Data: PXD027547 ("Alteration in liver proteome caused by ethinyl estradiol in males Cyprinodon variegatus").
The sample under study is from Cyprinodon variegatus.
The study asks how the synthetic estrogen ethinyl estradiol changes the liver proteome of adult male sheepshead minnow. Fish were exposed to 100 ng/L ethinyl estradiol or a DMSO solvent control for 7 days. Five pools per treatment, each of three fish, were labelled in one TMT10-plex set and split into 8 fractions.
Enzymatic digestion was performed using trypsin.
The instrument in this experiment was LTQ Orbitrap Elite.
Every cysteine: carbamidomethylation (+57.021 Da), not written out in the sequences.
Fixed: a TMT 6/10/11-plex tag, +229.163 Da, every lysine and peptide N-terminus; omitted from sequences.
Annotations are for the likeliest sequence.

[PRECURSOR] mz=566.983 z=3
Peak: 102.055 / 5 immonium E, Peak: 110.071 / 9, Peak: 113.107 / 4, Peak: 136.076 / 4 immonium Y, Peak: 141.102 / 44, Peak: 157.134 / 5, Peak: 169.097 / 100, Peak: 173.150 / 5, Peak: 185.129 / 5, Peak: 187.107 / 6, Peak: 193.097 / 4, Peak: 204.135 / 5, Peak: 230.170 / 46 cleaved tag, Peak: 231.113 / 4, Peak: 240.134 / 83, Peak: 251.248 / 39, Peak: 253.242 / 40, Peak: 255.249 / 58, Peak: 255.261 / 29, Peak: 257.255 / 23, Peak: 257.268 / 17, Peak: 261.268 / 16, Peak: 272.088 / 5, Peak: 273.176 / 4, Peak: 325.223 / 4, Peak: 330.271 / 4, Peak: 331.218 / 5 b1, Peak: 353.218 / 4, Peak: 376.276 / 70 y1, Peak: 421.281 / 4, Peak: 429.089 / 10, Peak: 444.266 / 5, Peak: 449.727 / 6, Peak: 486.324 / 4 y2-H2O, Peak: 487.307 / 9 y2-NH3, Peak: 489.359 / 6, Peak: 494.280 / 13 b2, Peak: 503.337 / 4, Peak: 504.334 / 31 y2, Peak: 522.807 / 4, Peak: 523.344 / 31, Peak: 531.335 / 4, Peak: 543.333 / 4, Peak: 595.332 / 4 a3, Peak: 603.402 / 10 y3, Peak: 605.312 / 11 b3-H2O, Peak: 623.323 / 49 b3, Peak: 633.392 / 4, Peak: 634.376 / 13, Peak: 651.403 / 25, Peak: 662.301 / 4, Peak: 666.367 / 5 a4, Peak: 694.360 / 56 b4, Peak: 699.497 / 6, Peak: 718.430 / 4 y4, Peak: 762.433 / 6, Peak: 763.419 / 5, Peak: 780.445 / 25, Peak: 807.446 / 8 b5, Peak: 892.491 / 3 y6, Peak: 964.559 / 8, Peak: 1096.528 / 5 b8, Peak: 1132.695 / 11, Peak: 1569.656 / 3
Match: TYEALSSDVQK - near certain, 99%
Explained intensity: 33%
Backbone bonds with an ion: 9 of 10
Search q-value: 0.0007
From protein: Dihydroxyacetone phosphate acyltransferase-like (A0A3Q2EI18)
Protein's organism: Cyprinodon variegatus
Precursor neutral mass: 1697.927 Da
Order not shown by the fragments: none